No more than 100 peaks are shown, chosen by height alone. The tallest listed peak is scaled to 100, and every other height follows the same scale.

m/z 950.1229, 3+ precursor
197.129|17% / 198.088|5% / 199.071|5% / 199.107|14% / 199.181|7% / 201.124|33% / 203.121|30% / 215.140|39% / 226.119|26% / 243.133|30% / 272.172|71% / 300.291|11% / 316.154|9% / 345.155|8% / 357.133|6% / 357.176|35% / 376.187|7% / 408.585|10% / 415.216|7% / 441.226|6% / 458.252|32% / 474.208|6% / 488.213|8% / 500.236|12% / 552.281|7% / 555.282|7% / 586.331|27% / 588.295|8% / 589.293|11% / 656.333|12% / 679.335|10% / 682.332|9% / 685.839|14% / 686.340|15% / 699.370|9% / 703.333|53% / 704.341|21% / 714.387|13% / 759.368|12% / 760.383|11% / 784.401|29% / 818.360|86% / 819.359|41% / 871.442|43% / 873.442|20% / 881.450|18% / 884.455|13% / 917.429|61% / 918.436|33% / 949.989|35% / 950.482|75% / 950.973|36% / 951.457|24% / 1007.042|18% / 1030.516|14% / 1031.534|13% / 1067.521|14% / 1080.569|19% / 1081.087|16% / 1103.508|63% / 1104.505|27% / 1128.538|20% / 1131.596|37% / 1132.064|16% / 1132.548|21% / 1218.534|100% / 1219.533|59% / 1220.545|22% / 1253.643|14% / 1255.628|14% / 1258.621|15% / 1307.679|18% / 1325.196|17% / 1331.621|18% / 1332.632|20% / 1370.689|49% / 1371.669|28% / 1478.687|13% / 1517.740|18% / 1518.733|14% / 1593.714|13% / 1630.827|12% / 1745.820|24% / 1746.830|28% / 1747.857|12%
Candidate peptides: {"LENMVQRPSTVDFIDWVDNMWPR": 0.99}
Bond coverage: 16 of 22
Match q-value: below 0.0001
Protein match: [histone H3]-dimethyl-L-lysine(36) demethylase (Kdm2a, F6YRW4)
Species: Mus musculus
Neutral mass: 2847.347 Da
Marked peaks: [(201.124, "TV internal"), (215.140, "a2"), (243.133, "b2"), (272.172, "y2"), (357.176, "b3"), (376.187, "DFI internal"), (441.226, "y3-NH3"), (458.252, "y3"), (488.213, "b4"), (500.236, "PSTVD internal"), (589.293, "y4"), (685.839, "b12²⁺"), (686.340, "b12²⁺ iso1"), (703.333, "y5"), (704.341, "y5 iso1"), (759.368, "b13²⁺"), (818.360, "y6"), (819.359, "y6 iso1"), (871.442, "b7"), (917.429, "y7"), (918.436, "y7 iso1"), (1067.521, "y17²⁺"), (1103.508, "y8"), (1104.505, "y8 iso1"), (1218.534, "y9"), (1219.533, "y9 iso1"), (1220.545, "y9 iso2"), (1255.628, "b11"), (1331.621, "y10"), (1332.632, "y10 iso1"), (1370.689, "b12"), (1478.687, "y11"), (1517.740, "b13"), (1518.733, "b13 iso1"), (1593.714, "y12"), (1630.827, "b14")]

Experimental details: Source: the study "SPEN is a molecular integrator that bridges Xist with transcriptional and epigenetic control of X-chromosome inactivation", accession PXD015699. This sample is of Mus musculus origin. Recorded for this sample: material: nuclear extract; extract: GFP-trap immunoprecipitate. Digestion: trypsin. Spectra from Q Exactive HF-X, fragmentation method HCD.